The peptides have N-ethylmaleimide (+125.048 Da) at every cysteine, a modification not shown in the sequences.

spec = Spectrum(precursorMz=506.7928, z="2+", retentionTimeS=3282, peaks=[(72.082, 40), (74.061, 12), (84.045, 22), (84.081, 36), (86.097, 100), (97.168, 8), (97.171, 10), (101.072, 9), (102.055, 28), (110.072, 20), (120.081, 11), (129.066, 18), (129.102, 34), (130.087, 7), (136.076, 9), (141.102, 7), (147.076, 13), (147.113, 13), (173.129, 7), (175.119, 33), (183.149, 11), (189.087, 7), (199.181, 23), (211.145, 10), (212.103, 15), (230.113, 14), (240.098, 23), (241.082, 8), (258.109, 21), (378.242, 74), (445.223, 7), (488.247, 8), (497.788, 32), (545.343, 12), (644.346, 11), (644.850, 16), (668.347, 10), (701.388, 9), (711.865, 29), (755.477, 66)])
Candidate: EQPLELKR (75%)
Annotation: y1 = 175.119, y4 = 545.343, y6 = 755.477, y6++ = 378.242, b2 = 258.109, b2-H2O = 240.098, b2-NH3 = 241.082, a1 = 102.055, a2 = 230.113, prec-H2O++ = 497.788, int. PL-CO = 183.149, int. PL = 211.145, E-H2O immonium = 84.045, K-NH3 immonium = 84.081, L/I immonium = 86.097, Q immonium = 101.072

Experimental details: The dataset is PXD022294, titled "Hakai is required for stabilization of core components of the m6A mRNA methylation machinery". The sample analysed here came from Drosophila melanogaster. Protease: trypsin. MS2 spectra: HCD, acquired on Q Exactive Plus.